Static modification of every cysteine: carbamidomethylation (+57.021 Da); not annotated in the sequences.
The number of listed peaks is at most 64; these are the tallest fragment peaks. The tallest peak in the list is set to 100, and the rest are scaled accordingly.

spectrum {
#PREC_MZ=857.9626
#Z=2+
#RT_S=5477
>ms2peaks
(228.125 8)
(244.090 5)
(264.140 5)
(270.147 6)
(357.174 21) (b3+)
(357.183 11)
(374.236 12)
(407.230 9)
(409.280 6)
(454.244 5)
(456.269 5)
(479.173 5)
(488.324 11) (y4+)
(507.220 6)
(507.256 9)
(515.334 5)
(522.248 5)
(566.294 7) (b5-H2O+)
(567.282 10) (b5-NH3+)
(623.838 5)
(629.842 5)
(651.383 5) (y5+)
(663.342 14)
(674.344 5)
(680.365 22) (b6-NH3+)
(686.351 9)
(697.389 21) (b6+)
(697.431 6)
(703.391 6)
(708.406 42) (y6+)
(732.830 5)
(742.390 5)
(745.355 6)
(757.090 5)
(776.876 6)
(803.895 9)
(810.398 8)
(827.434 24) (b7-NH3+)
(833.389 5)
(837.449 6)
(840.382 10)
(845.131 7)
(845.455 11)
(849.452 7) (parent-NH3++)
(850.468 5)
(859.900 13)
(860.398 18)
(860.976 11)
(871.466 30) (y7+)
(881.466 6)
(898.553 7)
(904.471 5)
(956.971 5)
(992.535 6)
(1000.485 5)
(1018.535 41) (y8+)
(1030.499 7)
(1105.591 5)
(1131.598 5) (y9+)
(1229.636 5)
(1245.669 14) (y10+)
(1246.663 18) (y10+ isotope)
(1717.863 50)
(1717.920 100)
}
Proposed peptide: LNELNLFYGYLSLR
How sure: 99%
Formula: C81H123N19O22
Mass error: +1.0 ppm
Bond coverage: 8 of 13

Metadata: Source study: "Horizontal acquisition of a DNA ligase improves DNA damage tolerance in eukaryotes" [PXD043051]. Taxon: Adineta vaga. Sample conditions: material: whole animal soluble protein extract. The protease used was trypsin. The measurements were made on timsTOF Pro.